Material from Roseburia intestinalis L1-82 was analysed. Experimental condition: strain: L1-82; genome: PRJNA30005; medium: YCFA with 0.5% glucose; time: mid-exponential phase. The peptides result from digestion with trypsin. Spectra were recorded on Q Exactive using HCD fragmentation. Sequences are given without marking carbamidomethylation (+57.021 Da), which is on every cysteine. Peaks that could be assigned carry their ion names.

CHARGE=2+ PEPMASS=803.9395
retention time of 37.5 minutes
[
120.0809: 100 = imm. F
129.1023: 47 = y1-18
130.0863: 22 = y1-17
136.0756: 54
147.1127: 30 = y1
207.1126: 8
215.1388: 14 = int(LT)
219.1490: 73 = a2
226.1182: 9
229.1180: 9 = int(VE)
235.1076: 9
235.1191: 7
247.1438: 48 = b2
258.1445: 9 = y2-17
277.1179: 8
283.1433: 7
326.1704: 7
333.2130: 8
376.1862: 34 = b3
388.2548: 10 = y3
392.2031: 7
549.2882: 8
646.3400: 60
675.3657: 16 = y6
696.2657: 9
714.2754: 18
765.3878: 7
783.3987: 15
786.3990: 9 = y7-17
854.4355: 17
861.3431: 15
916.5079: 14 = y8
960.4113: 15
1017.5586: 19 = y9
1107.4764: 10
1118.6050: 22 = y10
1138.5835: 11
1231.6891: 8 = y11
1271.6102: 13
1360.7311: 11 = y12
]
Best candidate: FVELTTLQSAELQK
Assignment confidence: 99%
Next best: nothing close
Elemental formula: C72H119N17O24 | Calculated monoisotopic mass: 1605.8614 Da | Bonds covered: 8 of 13 | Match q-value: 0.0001 | Source protein: Nucleotide-binding protein YvcJ (yvcJ, C7G5E2) | Position in protein: 40-53 | Precursor neutral mass: 1605.864 Da | Residues whose order the peaks leave open: F1-V2, L7-Q8, S9-E11, L12-Q13